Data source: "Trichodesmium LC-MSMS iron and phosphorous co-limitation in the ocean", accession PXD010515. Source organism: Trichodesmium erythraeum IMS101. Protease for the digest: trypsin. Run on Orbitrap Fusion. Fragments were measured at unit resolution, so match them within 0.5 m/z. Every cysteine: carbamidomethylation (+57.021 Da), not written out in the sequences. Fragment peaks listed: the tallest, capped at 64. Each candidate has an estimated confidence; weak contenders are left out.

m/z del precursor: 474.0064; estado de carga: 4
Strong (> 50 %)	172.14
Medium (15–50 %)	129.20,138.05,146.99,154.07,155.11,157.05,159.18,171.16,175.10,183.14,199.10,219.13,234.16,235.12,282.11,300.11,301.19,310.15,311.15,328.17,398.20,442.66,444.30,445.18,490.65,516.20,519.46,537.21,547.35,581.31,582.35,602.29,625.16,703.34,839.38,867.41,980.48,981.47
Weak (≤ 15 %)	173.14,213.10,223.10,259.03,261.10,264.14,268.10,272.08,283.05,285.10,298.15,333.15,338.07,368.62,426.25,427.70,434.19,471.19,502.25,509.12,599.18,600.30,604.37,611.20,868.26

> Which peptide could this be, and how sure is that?
AM(+15.99)LAIFHILGDNHPISK - 99%

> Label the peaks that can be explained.
y1 146.99, b2 219.13, y2 234.16, y4-18 426.25, y8(2+) 434.19, y4 444.30, y4 13C 445.18, b5 516.20, y10(2+) 547.35, y5 581.31, b11(2+) 600.30, y8 867.41, y8 13C 868.26, y9 980.48

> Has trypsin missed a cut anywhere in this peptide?
None were missed.

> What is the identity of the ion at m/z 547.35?
The ion at m/z 547.35 is y10(2+), corresponding to the last 10 residues (ILGDNHPISK), charge 2+.

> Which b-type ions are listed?
b2, b5 and b11.

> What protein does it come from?
Thioredoxin domain (Tery_2864, Q110N7), residues 246 to 262.